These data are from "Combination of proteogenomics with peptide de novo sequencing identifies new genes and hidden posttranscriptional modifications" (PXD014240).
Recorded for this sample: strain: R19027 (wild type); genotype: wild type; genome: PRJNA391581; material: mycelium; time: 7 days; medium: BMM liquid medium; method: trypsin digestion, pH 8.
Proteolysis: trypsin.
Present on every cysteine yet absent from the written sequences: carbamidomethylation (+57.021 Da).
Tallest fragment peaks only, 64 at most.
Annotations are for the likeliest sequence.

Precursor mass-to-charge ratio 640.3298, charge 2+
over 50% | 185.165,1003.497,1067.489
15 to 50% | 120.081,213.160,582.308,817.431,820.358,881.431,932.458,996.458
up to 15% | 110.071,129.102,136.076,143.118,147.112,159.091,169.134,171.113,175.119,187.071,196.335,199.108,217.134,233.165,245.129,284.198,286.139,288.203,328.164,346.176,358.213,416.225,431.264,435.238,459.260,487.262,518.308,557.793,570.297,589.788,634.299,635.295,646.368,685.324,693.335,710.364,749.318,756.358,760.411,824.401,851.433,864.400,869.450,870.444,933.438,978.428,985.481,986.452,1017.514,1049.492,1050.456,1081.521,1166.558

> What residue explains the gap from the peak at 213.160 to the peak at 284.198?
Observed difference: 71.038. Matching residue: alanine (A). Residue mass: 71.037.

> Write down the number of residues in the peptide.
11 residues in total.

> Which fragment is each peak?
175.119 = y1 +R, 288.203 = y2 +I, 435.238 = y3 +M[+15.9949], 582.308 = y4 +F, 710.364 = y5 +Q, 824.401 = y6 +N, 881.431 = y7 +G, 996.458 = y8 +D, 1067.489 = y9 +A, 1166.558 = y10 +V, 213.160 = b2 +LV, 284.198 = b3 +A, 570.297 = b6 +DGN, 518.308 = y4-CH4SO, 646.368 = y5-CH4SO, 693.335 = y5-NH3, 760.411 = y6-CH4SO, 817.431 = y7-CH4SO, 864.400 = y7-NH3, 932.458 = y8-CH4SO, 1003.497 = y9-CH4SO, 1049.492 = y9-H2O, 1050.456 = y9-NH3, 185.165 = a2, 143.118 = int(VA-CO), 171.113 = int(VA), 187.071 = int(AD), 286.139 = int(VAD), 120.081 = imm F

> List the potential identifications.
LVADGNQFM[+15.9949]IR - very high

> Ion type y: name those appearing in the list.
y1, y2, y3, y4, y5, y6, y7, y8, y9 and y10.

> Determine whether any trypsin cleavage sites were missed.
No missed sites.